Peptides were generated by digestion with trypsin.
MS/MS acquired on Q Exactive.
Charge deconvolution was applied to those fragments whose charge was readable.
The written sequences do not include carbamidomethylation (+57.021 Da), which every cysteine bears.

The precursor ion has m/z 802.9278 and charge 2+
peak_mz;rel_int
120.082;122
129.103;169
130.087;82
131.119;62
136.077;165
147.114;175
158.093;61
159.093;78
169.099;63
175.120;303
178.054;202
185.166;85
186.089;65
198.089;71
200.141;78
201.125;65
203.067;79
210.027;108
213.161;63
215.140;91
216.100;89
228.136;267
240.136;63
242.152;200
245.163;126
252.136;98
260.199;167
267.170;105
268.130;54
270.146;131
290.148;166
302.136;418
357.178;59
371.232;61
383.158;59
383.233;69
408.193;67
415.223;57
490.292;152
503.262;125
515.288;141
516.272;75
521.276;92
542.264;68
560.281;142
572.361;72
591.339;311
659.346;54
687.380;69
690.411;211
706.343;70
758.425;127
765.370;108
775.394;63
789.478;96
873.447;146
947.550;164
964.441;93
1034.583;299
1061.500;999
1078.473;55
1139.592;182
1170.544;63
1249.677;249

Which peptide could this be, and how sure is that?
{"GGLQSQSGTVVTTEIK": 0.99}

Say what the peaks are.
147.114 y1; 260.199 y2; 490.292 y4; 591.339 y5; 690.411 y6; 789.478 y7; 947.550 y9; 1034.583 y10; 1249.677 y12; 228.136 b3; 129.103 y1-H2O; 130.087 y1-NH3; 371.232 y3-H2O; 200.141 a3

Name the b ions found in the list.
b3.

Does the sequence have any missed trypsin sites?
Count: 0.